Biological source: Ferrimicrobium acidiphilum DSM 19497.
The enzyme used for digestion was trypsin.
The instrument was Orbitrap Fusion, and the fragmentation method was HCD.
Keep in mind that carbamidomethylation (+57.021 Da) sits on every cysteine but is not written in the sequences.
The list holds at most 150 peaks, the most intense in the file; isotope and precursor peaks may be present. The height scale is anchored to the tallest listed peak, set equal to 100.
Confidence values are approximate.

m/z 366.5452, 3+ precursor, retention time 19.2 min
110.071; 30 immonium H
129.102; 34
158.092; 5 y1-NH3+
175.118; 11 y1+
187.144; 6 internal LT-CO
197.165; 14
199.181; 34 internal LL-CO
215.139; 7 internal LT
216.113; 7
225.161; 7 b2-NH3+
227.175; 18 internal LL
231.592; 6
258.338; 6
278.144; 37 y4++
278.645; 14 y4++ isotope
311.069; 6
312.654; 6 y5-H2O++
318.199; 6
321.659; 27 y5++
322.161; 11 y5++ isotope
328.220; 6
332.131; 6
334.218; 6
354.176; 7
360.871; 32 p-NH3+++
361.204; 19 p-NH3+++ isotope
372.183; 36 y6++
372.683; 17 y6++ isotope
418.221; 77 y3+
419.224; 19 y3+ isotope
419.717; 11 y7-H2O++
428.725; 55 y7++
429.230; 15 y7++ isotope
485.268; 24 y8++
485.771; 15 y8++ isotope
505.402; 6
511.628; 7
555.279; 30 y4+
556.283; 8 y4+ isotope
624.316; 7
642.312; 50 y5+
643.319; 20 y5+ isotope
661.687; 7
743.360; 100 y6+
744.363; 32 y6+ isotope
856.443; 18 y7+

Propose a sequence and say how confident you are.
1. KLLTSHGWR - firm

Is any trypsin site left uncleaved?
Missed cleavage count: 1; located after K1.

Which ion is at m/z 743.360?
You are looking at y6+ at m/z 743.360, which corresponds to the last 6 residues (TSHGWR), charge 1+.

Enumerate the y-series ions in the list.
y1, y3, y4, y5, y6, y7 and y8.